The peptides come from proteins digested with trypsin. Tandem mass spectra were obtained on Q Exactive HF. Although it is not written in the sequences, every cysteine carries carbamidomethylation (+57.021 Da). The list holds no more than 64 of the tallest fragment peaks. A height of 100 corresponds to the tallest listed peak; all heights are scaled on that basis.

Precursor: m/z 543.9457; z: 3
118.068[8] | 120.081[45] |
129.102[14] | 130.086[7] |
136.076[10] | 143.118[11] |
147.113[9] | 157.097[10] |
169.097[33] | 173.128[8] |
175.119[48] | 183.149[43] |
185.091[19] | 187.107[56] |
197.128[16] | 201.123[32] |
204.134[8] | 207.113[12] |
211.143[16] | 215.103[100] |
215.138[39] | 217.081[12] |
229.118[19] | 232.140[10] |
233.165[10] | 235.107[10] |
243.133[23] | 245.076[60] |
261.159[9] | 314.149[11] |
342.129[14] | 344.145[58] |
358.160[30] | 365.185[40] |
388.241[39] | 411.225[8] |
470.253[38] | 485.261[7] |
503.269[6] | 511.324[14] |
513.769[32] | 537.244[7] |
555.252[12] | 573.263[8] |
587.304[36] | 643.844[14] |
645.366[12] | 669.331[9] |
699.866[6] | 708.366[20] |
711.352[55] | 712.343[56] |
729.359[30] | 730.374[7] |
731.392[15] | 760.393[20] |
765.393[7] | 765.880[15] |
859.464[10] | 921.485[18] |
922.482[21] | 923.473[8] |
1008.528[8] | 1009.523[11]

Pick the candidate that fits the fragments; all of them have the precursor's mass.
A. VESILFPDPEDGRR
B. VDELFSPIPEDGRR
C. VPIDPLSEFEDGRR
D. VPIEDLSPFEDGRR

Option: B; peptide: VDELFSPIPEDGRR.

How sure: 0.99
Annotation: 120.08 is imm F; 157.10 is internal SP-28; 175.12 is y1; 183.15 is internal PI-28; 185.09 is internal SP; 187.11 is a2; 207.11 is internal FS-28; 211.14 is internal PI; 215.10 is b2; 217.08 is internal DE-28; 233.17 is internal LF-28; 235.11 is internal FS; 243.13 is y4-18(2+); 245.08 is internal DE; 261.16 is internal LF; 342.13 is internal PED; 344.15 is b3; 358.16 is internal DEL; 365.19 is y6(2+); 388.24 is y3; 470.25 is y8(2+); 485.26 is y4-18; 503.27 is y4; 513.77 is y9(2+); 555.25 is internal PEDGR; 587.30 is y10(2+); 643.84 is y11(2+); 708.37 is y12(2+); 711.35 is y6-18; 712.34 is y6-17; 729.36 is y6; 765.88 is y13(2+); 921.49 is y8-18; 922.48 is y8-18+i; 1008.53 is y9-18